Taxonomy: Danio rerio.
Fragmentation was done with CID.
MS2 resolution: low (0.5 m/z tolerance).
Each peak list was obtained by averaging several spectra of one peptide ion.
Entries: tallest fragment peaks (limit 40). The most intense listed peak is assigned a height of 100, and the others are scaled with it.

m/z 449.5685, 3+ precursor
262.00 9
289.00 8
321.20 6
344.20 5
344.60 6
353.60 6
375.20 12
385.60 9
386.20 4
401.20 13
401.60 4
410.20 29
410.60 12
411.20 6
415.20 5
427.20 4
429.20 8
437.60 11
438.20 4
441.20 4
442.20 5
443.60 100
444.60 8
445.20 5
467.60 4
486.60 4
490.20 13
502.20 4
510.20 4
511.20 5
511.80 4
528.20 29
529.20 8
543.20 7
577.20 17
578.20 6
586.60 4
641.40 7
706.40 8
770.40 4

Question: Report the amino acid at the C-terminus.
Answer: R = arginine.

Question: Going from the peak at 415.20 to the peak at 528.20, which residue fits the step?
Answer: The spacing of 113.00 matches leucine or isoleucine (L/I), whose residue mass is 113.08.

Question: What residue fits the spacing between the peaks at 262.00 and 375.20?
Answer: A difference of 113.20 is observed; it matches leucine or isoleucine (L/I), residue mass 113.08.

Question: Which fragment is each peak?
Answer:
262.00,y2 +SR
375.20,y3 +L
490.20,y4 +D
577.20,y5 +S
706.40,y6 +E
353.60,y6²⁺
410.20,y7²⁺ +L
502.20,y9²⁺ +AL
344.20,b4
415.20,b5 +A
528.20,b6 +L
641.40,b7 +L
321.20,b7²⁺
770.40,b8 +E
385.60,b8²⁺
429.20,b9²⁺ +S
401.20,y7-H2O²⁺
443.60,prec-H2O³⁺
529.20,b6+i
578.20,y5+i

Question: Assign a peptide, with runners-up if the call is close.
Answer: SGAQALLESDLSR (99%)

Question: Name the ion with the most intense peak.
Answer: At m/z 443.60: prec-H2O³⁺, corresponding to the whole peptide after loss of water.